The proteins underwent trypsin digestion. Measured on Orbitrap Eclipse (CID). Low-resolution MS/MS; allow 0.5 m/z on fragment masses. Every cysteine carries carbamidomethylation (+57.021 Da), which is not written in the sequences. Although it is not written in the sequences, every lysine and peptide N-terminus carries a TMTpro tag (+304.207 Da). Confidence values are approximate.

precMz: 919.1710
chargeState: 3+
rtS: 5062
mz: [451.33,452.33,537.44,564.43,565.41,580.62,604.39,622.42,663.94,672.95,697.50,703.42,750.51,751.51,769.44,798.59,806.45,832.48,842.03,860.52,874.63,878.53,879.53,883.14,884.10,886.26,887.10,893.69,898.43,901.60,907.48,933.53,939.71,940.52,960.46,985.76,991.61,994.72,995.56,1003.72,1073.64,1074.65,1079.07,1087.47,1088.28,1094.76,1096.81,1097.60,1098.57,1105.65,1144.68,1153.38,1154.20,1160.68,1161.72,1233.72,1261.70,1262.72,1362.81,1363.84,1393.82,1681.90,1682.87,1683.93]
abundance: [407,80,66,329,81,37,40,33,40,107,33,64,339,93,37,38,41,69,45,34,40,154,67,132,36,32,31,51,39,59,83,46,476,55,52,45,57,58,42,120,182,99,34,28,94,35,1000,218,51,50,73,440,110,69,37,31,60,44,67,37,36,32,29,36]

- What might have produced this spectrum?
    GLEVEQLSTTCQNLQWLK: 0.99

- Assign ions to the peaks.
  y_1 +K = 451.33; y_2 +L = 564.43; y_3 +W = 750.51; y_4 +Q = 878.53; y_5 +L = 991.61; y_6 +N = 1105.65; y_7 +Q = 1233.72; y_8 +C = 1393.82; y_8^2 = 697.50; y_10^2 +TT = 798.59; y_11^2 +S = 842.03; y_12^2 +L = 898.43; b_3 +GLE = 604.39; b_4 +V = 703.42; b_5 +E = 832.48; b_6 +Q = 960.46; b_7 +L = 1073.64; b_8 +S = 1160.68; b_9 +T = 1261.70; b_10 +T = 1362.81; b_13^2 +CQN = 883.14; b_14^2 +L = 939.71; b_15^2 +Q = 1003.72; b_16^2 +W = 1096.81; b_17^2 +L = 1153.38; y_4-18 = 860.52; b_9-18^2 = 622.42; b_10-18^2 = 672.95; b_15-18^2 = 994.72; y_1+i = 452.33; y_2+i = 565.41; y_3+i = 751.51; y_4+i = 879.53; b_7+i = 1074.65; b_8+i = 1161.72; b_9+i = 1262.72; b_10+i = 1363.84

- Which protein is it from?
  Myomegalin (PDE4DIP, Q5VU43), residues 545 to 562.

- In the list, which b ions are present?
  b3, b4, b5, b6, b7, b8, b9, b10, b13, b14, b15, b16 and b17.